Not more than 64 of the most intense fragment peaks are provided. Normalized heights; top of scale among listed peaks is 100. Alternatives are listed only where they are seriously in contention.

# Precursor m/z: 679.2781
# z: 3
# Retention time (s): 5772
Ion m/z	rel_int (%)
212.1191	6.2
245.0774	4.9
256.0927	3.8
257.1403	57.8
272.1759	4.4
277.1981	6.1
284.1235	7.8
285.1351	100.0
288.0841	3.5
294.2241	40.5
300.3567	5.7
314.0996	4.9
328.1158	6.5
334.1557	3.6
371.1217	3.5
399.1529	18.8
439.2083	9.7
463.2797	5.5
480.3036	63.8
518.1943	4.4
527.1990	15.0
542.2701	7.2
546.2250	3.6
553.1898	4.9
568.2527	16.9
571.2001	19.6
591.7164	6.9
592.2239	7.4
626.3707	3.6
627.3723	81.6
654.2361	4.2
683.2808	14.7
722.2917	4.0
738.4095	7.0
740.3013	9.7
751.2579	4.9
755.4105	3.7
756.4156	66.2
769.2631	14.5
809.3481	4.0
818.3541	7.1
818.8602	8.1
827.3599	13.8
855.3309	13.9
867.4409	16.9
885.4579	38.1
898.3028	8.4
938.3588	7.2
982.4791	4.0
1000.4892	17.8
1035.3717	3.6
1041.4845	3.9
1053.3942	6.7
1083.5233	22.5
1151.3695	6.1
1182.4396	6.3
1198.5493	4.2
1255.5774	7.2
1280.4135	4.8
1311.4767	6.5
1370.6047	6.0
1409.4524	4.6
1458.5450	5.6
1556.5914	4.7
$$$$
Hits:
- HFPGEDGDT(+79.97)DEEFWIR(+6.02) [99%]
Chemical formula: C81[13C]6H117N22O33P
Theoretical neutral mass: 2034.8092 Da
Precursor error: +1.6 ppm
Share of listed intensity explained: 86%
Cleavages seen: 12 of 15
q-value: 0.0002
From protein: Chromatin remodeling regulator CECR2 (CECR2, Q9BXF3)
Residues whose order the peaks leave open: H1-F2, P3-G4, I15-R16
Assigned peaks: 285.1351 (b2) | 627.3723 (y4) | 756.4156 (y5) | 480.3036 (y3) | 257.1403 (a2) | 294.2241 (y2) | 885.4579 (y6) | 1083.5233 (y8-H3PO4) | 571.2001 (int. PGEDGD) | 399.1529 (int. PGED) | 1000.4892 (y7) | 568.2527 (b5) | 867.4409 (y6-H2O) | 527.1990 (b10-H3PO4²⁺) | 683.2808 (b6) | 855.3309 (b8) | 827.3599 (y14-H3PO4²⁺) | 439.2083 (b4) | 740.3013 (b7) | 284.1235 (int. PGE) | 542.2701 (y8-H3PO4²⁺) | 1255.5774 (y10-H3PO4) | 938.3588 (b9-H3PO4) | 738.4095 (y5-H2O) | 591.7164 (b11-H3PO4²⁺) | 1053.3942 (b10-H3PO4) | 1311.4767 (b12-H3PO4) | 1182.4396 (b11-H3PO4) | 1151.3695 (b10) | 277.1981 (y2-NH3) | 1370.6047 (y11-H3PO4) | 1458.5450 (b13-H3PO4) | 463.2797 (y3-NH3) | 245.0774 (int. ED) | 1280.4135 (b11) | 1409.4524 (b12) | 1198.5493 (y9-H3PO4) | 982.4791 (y7-H2O) | 722.2917 (b7-H2O) | 334.1557 (int. FW) | 288.0841 (int. DGD)

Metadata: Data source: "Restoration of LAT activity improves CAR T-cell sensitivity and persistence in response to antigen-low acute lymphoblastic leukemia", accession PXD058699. Biological source: Homo sapiens. Sample conditions: strain: Jurkat (CD22BBz CAR clone) co-incubated with NALM6; material: cells; time: 15 min co-incubation; extract: phosphopeptides (TiO2 and Fe-NTA enrichment); fraction: high pH fraction 11. Digestion was done with trypsin. MS instrument: Q Exactive HF-X | fragmentation: HCD.